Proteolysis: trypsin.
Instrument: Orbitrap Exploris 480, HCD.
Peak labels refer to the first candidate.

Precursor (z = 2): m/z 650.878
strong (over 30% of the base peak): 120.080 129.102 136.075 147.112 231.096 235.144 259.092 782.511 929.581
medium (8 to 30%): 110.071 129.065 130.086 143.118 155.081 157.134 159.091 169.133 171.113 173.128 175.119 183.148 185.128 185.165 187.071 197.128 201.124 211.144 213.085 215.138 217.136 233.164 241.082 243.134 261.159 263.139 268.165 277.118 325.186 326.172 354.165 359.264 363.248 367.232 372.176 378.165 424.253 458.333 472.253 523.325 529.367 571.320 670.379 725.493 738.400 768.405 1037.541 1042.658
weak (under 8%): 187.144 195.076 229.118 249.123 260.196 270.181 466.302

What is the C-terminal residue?
Lysine, K.

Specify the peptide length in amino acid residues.
A total of 12 residues.

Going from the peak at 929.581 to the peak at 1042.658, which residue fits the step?
It works out to 113.077, which fits leucine or isoleucine (L/I) (residue mass 113.084).

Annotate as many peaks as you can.
147.112 y(1) | 260.196 y(2) | 359.264 y(3) | 458.333 y(4) | 529.367 y(5) | 725.493 y(7) | 363.248 y(7)++ | 782.511 y(8) | 929.581 y(9) | 1042.658 y(10) | 259.092 b(2) | 372.176 b(3) | 129.102 y(1)-H2O | 130.086 y(1)-NH3 | 241.082 b(2)-H2O | 354.165 b(3)-H2O | 231.096 a(2) | 143.118 int(VA-CO) | 155.081 int(GP) | 169.133 int(PV-CO) | 171.113 int(VA) | 197.128 int(PV) | 215.138 int(EI-CO) | 233.164 int(IF-CO) | 243.134 int(EI) | 261.159 int(IF) | 268.165 int(PVA) | 270.181 int(VAV) | 325.186 int(GPVA) | 367.232 int(PVAV) | 466.302 int(PVAVV) | 120.080 immonium F

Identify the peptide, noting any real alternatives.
{"EEIFGPVAVVIK": "99%"}